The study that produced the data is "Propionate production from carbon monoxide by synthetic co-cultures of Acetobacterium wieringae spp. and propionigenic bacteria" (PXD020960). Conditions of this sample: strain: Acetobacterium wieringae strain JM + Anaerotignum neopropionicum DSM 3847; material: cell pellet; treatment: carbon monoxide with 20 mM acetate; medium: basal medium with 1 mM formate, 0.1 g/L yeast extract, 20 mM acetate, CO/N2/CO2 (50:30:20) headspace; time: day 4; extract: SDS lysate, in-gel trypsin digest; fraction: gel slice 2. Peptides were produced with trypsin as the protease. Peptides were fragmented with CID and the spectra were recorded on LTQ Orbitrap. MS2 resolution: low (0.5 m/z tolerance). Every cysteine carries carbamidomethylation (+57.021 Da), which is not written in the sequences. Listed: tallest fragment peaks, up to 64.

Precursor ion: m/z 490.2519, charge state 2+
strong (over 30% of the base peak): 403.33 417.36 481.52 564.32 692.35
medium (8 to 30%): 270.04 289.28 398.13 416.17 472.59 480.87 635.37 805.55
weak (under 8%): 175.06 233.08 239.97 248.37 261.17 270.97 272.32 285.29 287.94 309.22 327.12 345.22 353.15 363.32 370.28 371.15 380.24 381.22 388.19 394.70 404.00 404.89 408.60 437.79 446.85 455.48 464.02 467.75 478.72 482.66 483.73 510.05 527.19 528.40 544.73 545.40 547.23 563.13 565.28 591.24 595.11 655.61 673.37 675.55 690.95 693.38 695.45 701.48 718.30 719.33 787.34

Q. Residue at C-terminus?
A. R, arginine.

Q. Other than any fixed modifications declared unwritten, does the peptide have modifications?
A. Modifications to report: none.

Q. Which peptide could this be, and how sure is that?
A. SSLGAFQNR 99%

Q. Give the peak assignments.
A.
- 270.04: b3-H2O
- 289.28: y2
- 327.12: b4-H2O
- 345.22: b4
- 388.19: a5
- 398.13: b5-H2O
- 403.33: y7^2
- 416.17: b5
- 417.36: y3
- 446.85: y8^2
- 481.52: prec-H2O^2
- 545.40: b6-H2O
- 563.13: b6
- 564.32: y4
- 565.28: y4 M+1
- 635.37: y5
- 673.37: b7-H2O
- 692.35: y6
- 693.38: y6 M+1
- 805.55: y7 or b8